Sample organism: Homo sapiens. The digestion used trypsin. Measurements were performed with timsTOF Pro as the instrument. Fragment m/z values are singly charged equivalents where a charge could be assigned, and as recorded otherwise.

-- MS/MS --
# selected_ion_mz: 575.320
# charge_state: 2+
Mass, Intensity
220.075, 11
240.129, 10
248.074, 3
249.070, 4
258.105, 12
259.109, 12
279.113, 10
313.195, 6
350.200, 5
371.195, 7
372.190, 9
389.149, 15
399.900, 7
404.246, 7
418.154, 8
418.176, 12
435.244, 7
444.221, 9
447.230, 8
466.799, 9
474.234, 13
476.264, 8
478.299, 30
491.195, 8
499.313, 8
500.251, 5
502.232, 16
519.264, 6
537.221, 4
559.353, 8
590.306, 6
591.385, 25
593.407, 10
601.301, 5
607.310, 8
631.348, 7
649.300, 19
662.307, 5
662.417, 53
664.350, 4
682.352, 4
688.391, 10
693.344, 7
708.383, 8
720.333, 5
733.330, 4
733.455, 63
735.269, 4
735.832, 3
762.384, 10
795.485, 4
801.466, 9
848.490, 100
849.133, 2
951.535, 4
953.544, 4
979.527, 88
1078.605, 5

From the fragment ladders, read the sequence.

The precursor ion (m/z 575.320, charge 2+) has a neutral mass of 1148.625 Da.

The y series goes from the C-terminus, and its starting value is water plus a proton (19.018):
y? 478.299: +459.281 = a gap, left open
y? 591.385: +113.086 = L/I
y? 662.417: +71.032 = A
y? 733.455: +71.038 = A
y? 848.490: +115.035 = D
y? 979.527: +131.037 = M
y? 1078.605: +99.078 = V
From the last y ion up to MH+: 71.03 = A

These steps get as far as AVMDAAL<459.281>, leaving the gaps open. I and L are not distinguished.

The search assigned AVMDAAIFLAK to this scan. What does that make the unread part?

FLAK weighs 459.285, for the gap of 459.281.
The peptide's calculated mass is 1148.626 Da.

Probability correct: 0.99
Ions assigned: {"258.11": "internal-DAA", "389.15": "internal-MDAA", "478.30": "y4", "591.39": "y5", "662.42": "y6", "733.46": "y7", "848.49": "y8", "979.53": "y9", "1078.61": "y10"}